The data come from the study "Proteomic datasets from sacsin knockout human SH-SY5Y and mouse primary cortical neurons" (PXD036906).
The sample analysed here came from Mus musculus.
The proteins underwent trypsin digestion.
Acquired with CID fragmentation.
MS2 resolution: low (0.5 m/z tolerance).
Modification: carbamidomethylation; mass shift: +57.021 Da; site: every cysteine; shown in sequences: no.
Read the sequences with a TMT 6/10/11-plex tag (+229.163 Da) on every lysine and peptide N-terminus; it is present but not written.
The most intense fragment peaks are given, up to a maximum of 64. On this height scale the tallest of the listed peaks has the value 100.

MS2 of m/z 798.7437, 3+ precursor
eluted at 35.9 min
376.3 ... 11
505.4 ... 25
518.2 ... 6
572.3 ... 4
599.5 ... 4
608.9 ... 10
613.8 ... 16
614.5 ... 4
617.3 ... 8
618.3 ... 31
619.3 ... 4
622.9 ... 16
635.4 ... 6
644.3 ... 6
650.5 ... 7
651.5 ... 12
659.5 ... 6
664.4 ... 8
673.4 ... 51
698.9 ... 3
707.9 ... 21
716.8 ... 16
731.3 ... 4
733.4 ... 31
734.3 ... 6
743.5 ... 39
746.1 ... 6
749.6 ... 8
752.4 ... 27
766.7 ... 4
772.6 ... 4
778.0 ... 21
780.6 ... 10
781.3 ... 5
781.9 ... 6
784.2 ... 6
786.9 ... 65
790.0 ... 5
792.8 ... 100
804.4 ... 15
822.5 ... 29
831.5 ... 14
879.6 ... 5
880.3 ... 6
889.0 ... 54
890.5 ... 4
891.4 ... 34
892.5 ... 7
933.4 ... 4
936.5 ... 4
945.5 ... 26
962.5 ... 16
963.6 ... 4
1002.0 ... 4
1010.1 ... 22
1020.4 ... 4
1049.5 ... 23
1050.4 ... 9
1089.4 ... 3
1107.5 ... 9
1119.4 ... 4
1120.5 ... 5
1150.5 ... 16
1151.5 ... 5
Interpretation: NTQGTTTSSHTSASADIEK
Match confidence: confident
PTMs: only the fixed ones
Chemical formula: C92[13C]8H166N26[15N]2O39
Calculated mass: 2393.2076 Da
Precursor error: +0.7 ppm
Matched intensity: 82%
Bond coverage: 13 of 18
Order not shown by the fragments: N1-T6
Assigned peaks: 376.3 = y1, 505.4 = y2, 613.8 = b10-18(2+), 618.3 = y3, 619.3 = y3 iso1, 622.9 = b10(2+), 644.3 = y10(2+), 664.4 = b11-18(2+), 673.4 = b11(2+), 707.9 = b12-18(2+), 716.8 = b12(2+), 733.4 = y4, 734.3 = y4 iso1, 743.5 = b13-18(2+), 752.4 = b13(2+), 781.9 = y13(2+), 786.9 = b14-18(2+), 792.8 = parent-18(3+), 804.4 = y5, 822.5 = b15-18(2+), 831.5 = b15(2+), 889.0 = b16(2+), 891.4 = y6, 892.5 = y6 iso1, 933.4 = b7, 945.5 = b17(2+), 962.5 = y7, 963.6 = y7 iso1, 1010.1 = b18(2+), 1020.4 = b8, 1049.5 = y8, 1050.4 = y8 iso1, 1089.4 = b9-18, 1107.5 = b9, 1150.5 = y9, 1151.5 = y9 iso1